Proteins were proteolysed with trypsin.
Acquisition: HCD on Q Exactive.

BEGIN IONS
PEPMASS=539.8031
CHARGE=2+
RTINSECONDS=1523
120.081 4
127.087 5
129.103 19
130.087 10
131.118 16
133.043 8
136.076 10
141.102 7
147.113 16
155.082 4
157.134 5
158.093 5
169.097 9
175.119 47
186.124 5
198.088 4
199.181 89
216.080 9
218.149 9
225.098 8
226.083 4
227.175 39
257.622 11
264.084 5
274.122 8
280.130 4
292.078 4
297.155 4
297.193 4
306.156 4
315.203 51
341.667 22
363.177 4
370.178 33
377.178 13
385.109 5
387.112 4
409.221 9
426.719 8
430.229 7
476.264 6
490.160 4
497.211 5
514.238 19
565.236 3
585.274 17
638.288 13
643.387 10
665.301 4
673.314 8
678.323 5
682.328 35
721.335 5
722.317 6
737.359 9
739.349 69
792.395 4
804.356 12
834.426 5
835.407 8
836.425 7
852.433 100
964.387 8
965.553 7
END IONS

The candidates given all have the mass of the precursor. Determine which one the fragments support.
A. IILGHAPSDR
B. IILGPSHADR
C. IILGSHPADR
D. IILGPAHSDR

Answer: D
Looking at matched b and y ions, we get 9 for A, 9 for B, 8 for C and 11 for D.

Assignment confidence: near certain
Assigned peaks:
int. GP-CO: 127.087
int. PA-CO: 141.102
int. GP: 155.082
y1-NH3: 158.093
int. PA: 169.097
y1: 175.119
a2: 199.181
int. HS: 225.098
b2: 227.175
int. PAH: 306.156
y6 2+: 341.667
int. GPAH: 363.177
y7 2+: 370.178
y3: 377.178
y8 2+: 426.719
y4-NH3: 497.211
y4: 514.238
y5: 585.274
y6-NH3: 665.301
y6: 682.328
y7-H2O: 721.335
y7-NH3: 722.317
y7: 739.349
y8-H2O: 834.426
y8-NH3: 835.407
y8: 852.433
Apparently also in the isolation window: IC[Carbamidomethyl]MNEDPAK (2+), giving y1 147.113, y2 218.149, b2 274.122, y3 315.203, y4 430.229, y6 673.314, y7 804.356, y8 964.387